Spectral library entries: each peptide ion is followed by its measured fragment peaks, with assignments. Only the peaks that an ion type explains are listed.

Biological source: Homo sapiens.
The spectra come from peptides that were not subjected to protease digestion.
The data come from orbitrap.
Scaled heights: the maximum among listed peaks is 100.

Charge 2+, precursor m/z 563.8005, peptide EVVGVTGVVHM
84.045 / 5 [Imm-E-H2O]
102.055 / 7 [a1]
110.072 / 16 [Imm-H]
201.124 / 100 [a2]
211.108 / 12 [b2-H2O]
229.119 / 42 [b2]
237.135 / 7 [int. VH]
258.146 / 8 [int. GVT]
269.108 / 5 [y2-H2O]
287.118 / 55 [y2]
310.177 / 16 [b3-H2O]
357.215 / 5 [a4]
367.197 / 15 [b4-H2O]
385.208 / 6 [b4]
386.186 / 16 [y3]
542.276 / 13 [y5]
643.324 / 40 [y6]
742.389 / 6 [y7]
799.412 / 31 [y8]
898.484 / 20 [y9]
Match confidence: 0.99

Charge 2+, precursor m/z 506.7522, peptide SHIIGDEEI
84.045 / 14 [Imm-E-H2O]
86.097 / 100 [Imm-L/I]
102.055 / 41 [Imm-E]
110.071 / 7 [Imm-H]
132.102 / 52 [y1]
225.099 / 33 [b2]
241.081 / 4 [int. EE-H2O]
243.134 / 14 [y2-H2O]
259.091 / 2 [int. EE]
338.183 / 53 [b3]
451.266 / 10 [b4]
623.317 / 14 [b6]
734.345 / 3 [b7-H2O]
752.352 / 21 [b7]
853.401 / 2 [a8]
881.402 / 6 [b8]
Match confidence: 0.99

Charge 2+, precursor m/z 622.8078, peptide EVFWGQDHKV
102.056 / 9 [a1]
110.072 / 16 [Imm-H]
120.081 / 88 [Imm-F]
159.092 / 48 [Imm-W]
201.124 / 100 [a2]
211.107 / 12 [b2-H2O]
229.119 / 54 [b2]
246.181 / 11 [y2]
253.093 / 7 [int. DH]
266.162 / 10 [int. HK]
306.160 / 12 [int. FW-CO]
334.157 / 7 [int. FW]
376.189 / 6 [b3]
383.242 / 23 [y3]
435.215 / 4 [y7++]
438.174 / 10 [int. GQDH]
665.325 / 6 [y6-H2O]
683.345 / 70 [y6]
869.423 / 44 [y7]
981.432 / 3 [b8-H2O]
982.416 / 3 [b8-NH3]
1016.495 / 40 [y8]
Match confidence: 0.99